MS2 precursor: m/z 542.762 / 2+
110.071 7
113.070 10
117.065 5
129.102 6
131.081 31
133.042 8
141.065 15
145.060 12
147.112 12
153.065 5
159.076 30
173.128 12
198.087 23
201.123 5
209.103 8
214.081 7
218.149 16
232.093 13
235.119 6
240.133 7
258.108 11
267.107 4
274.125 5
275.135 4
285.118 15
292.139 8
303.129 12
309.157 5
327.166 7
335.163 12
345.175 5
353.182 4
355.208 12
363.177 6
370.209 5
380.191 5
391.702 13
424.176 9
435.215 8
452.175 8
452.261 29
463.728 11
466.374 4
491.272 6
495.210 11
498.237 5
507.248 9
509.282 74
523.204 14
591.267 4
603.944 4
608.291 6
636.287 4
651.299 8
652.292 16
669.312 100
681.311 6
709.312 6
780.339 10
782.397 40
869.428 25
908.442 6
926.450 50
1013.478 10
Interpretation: ASGSLC[Carbamidomethyl]GPHAK, probability 0.99
Formula: C44H73N15O15S
Calculated mass: 1083.5131 Da
Share of listed intensity explained: 79%
Bonds covered: 10 of 10
Stretches of unproven order: none
Fragment matches: y6 669.312 | y5 509.282 | y9 926.450 | y7 782.397 | a2 131.081 | b2 159.076 | y4 452.261 | y8 869.428 | b3-H2O 198.087 | y2 218.149 | y6-NH3 652.292 | b2-H2O 141.065 | b4-H2O 285.118 | internal SGS 232.093 | y7++ 391.702 | y3 355.208 | y6++ 335.163 | y1 147.112 | internal SG 145.060 | b4 303.129 | y9++ 463.728 | y10 1013.478 | y10++ 507.248 | y8++ 435.215 | C(cam) immonium 133.042 | internal GPH 292.139 | internal HA 209.103 | internal SGS-H2O 214.081 | H immonium 110.071 | y9-H2O 908.442 | internal PH 235.119 | internal GPHA 363.177 | y1-H2O 129.102 | y2-NH3 201.123 | y10-H2O++ 498.237 | internal SG-CO 117.065 | internal SGSL 345.175 | a4 275.135

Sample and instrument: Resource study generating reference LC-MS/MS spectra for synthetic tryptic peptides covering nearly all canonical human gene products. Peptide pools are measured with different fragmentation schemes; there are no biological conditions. Fragmentation | HCD. Material: synthetic peptides.